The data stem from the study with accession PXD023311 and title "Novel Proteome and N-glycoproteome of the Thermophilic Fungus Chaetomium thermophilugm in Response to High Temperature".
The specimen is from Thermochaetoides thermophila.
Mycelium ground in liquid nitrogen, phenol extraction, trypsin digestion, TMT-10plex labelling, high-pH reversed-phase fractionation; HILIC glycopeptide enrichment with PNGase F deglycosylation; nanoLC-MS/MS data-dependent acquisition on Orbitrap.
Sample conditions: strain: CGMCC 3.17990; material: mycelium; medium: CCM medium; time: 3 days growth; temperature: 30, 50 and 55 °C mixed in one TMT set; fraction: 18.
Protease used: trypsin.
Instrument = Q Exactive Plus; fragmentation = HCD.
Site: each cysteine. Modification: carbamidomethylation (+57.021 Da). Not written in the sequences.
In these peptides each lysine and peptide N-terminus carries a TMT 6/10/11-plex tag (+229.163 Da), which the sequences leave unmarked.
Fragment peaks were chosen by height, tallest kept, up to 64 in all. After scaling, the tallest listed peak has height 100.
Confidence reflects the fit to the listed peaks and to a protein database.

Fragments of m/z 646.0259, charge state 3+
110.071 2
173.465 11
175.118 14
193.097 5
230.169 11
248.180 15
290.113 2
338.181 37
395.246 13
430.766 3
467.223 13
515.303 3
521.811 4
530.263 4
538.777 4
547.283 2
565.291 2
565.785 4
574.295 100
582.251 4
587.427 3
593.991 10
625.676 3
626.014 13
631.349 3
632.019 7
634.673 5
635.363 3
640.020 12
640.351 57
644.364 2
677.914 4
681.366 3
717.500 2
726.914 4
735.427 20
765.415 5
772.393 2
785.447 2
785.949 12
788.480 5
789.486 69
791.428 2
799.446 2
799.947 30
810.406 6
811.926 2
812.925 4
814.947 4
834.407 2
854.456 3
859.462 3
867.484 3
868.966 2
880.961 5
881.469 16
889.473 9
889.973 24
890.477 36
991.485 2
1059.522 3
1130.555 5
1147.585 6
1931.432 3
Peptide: KSDAPQLRDEYR
Certainty: almost certain
Theoretical neutral mass: 1935.0580 Da | Error: -1.1 ppm | Protein's organism: Chaetomium thermophilum | Measured neutral mass: 1935.056 Da
Assigned peaks:
574.295,y9++
789.486,b3
640.351,parent-NH3+++
338.181,y2
799.947,b10++
735.427,b9++
175.118,y1
395.246,b3++
467.223,y3
640.020,parent-H2O+++
230.169,intact tag
1147.585,y9
1130.555,y9-NH3
677.914,b8++
726.914,b9-NH3++
538.777,y8++
582.251,y4
530.263,y8-NH3++
565.785,y9-NH3++
587.427,b1
430.766,b4++
1059.522,y8-NH3
834.407,y6-NH3
565.291,y9-H2O++
791.428,b10-NH3++